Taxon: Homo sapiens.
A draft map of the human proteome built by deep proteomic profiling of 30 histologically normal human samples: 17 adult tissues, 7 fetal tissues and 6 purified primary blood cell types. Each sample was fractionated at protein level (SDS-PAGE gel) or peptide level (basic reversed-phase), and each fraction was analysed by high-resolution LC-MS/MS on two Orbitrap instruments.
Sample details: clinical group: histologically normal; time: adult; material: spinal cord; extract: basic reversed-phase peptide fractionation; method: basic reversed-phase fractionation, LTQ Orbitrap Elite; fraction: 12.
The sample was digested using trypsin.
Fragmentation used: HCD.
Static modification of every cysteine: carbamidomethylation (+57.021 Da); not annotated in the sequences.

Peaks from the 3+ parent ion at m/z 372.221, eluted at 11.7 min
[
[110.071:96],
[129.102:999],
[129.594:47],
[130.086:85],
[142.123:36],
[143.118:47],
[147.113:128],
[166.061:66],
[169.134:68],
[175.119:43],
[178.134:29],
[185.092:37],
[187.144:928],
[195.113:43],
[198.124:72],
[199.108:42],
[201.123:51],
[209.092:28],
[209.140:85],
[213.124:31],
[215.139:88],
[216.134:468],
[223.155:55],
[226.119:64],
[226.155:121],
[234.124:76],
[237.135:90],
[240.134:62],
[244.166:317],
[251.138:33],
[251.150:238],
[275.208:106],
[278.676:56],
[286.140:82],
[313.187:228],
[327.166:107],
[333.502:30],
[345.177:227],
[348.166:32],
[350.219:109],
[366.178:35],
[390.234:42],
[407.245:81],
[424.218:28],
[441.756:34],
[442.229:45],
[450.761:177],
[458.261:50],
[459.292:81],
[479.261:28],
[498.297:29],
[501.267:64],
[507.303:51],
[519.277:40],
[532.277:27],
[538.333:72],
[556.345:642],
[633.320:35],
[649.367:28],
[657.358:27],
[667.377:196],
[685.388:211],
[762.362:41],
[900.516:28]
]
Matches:
#1 TLSKEPSKPK (0.99)
PTMs: none | Calculated monoisotopic mass: 1113.6394 Da | Matched intensity: 73% | Cleavages seen: 8 of 9 | Organism: Homo sapiens | Observed mass: 1113.641 Da | Order not fixed by the main ion series: S7-K8
Ions assigned: 147.113 is y1, 244.166 is y2, 459.292 is y4, 556.345 is y5, 278.676 is y5^2, 685.388 is y6, 407.245 is y7^2, 900.516 is y8, 450.761 is y8^2, 507.303 is y9^2, 215.139 is b2, 129.102 is y1-18, 130.086 is y1-17, 226.155 is y2-18, 538.333 is y5-18, 667.377 is y6-18, 441.756 is y8-18^2, 498.297 is y9-18^2, 187.144 is a2, 185.092 is internal PS, 198.124 is internal SK-18, 201.123 is internal LS, 216.134 is internal SK, 313.187 is internal PSK, 327.166 is internal SKE-18, 345.177 is internal SKE, 442.229 is internal SKEP, 458.261 is internal LSKE